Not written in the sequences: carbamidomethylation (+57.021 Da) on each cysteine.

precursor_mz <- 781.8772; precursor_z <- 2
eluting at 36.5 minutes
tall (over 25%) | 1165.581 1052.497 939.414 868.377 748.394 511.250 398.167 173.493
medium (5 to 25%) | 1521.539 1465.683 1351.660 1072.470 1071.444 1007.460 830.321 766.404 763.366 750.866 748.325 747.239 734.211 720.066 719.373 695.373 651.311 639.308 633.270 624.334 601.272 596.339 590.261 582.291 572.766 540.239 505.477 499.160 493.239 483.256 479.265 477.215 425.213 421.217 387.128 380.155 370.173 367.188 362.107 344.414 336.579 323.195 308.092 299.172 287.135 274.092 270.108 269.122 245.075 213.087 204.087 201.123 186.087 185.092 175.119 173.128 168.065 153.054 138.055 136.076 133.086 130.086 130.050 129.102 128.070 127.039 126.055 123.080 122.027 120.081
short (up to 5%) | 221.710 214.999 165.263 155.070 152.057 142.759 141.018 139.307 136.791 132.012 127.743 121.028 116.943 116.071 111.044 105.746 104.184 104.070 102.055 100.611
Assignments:
175.119: y1
425.213: y3
540.239: y4
639.308: y5
868.377: y8
939.414: y9
1052.497: y10
1165.581: y11
1465.683: y14
213.087: b2
270.108: b3
398.167: b4
511.250: b5
624.334: b6
695.373: b7
380.155: b4-18
493.239: b5-18
185.092: a2
370.173: a4
483.256: a5
596.339: a6
186.087: internal AGG
299.172: internal GQI
136.076: imm(Y)
Candidates, best first: {"PDGQILAGGDVDYSR": "99%"}
Molecular formula: C66H103N19O25
Theoretical neutral mass: 1561.7372 Da
Mass error: +1.7 ppm
Cleavages seen: 11 of 14
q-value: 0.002

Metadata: Digest: trypsin. The instrument was Orbitrap Fusion, and the fragmentation method was HCD.